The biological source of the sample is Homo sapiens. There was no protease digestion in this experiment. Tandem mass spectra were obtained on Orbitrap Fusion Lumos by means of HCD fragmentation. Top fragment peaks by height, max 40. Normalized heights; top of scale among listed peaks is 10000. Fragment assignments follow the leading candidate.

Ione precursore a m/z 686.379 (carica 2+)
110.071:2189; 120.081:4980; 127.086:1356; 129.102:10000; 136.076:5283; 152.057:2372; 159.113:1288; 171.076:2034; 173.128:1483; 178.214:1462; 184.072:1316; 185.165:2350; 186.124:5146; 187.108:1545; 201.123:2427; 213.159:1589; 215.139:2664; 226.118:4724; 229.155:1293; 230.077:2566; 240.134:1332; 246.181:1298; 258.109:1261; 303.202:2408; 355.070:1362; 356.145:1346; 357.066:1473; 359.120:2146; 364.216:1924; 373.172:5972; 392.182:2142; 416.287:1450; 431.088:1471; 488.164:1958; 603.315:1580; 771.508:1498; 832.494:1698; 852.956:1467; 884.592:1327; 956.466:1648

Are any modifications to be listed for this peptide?
No, there is none to report.

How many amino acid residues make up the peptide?
Its length is 12 residues.

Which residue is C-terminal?
Valine, symbol V.

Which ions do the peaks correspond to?
229.155: y2-17, 230.077: b2, 246.181: y2, 303.202: y3, 359.120: b3, 416.287: y4, 488.164: b4, 771.508: y7, 884.592: y8, 956.466: b8

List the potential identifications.
NDEELNKLLGKV
Conf.: almost certain, 99%

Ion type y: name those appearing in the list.
y2, y3, y4, y7 and y8.